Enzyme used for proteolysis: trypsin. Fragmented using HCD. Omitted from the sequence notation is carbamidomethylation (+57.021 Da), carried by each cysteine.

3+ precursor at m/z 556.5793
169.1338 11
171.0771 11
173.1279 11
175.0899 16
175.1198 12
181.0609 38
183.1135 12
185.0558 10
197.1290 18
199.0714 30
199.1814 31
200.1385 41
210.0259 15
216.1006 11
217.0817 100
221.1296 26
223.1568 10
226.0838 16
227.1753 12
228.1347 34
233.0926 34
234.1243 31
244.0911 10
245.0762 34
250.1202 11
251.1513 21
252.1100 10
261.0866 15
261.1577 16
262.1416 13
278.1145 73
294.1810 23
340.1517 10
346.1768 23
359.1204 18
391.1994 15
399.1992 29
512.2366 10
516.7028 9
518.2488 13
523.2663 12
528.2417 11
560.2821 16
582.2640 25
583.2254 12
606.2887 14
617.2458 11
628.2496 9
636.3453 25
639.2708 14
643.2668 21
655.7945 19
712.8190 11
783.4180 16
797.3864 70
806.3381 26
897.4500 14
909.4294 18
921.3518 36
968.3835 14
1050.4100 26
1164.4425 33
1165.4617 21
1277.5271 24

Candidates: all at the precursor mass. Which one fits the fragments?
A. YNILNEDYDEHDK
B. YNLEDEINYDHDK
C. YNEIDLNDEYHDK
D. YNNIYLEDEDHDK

Answer A: YNILNEDYDEHDK. Match counts for b and y ions: 12 for A, 6 for B, 4 for C and 4 for D.

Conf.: firm, 99%
Matched peaks:
| m/z | ion |
|---|---|
| 278.1145 | b_2 |
| 921.3518 | y_7 |
| 1164.4425 | y_9 |
| 399.1992 | y_3 |
| 1050.4100 | y_8 |
| 806.3381 | y_6 |
| 1277.5271 | y_10 |
| 643.2668 | y_5 |
| 359.1204 | NED internal |
| 261.0866 | b_2-NH3 |
| 391.1994 | b_3 |
| 639.2708 | y_10++ |
| 262.1416 | y_2 |
| 528.2417 | y_4 |
| 250.1202 | a_2 |
| 516.7028 | y_8-H2O++ |